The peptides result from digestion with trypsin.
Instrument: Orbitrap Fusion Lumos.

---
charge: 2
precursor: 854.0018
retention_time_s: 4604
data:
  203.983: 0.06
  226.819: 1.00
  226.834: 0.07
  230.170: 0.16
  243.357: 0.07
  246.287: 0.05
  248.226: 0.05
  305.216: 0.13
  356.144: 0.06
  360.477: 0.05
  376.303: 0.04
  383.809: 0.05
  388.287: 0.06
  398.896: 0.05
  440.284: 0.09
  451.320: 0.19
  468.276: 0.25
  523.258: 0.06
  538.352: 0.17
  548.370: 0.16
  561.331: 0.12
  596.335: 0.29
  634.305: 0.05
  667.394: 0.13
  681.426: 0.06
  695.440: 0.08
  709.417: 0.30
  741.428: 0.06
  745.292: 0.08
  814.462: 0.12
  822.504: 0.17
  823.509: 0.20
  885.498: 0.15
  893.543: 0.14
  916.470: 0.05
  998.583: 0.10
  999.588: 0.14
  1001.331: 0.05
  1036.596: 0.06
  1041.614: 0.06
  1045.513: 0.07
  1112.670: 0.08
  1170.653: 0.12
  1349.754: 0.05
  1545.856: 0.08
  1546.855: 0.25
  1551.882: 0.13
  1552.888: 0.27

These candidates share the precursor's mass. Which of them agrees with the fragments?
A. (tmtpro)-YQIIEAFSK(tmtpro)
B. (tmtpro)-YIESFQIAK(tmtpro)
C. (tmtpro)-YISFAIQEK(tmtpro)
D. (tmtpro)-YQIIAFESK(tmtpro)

Answer: D
Matches (b and y ions) = 8 for A, 2 for B, 3 for C and 11 for D.

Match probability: 0.99
Explained peaks:
- 451.320: y1
- 538.352: y2
- 667.394: y3
- 814.462: y4
- 885.498: y5
- 998.583: y6
- 468.276: b1
- 596.335: b2
- 709.417: b3
- 822.504: b4
- 893.543: b5
- 440.284: a1
- 681.426: a3
- 305.216: whole tag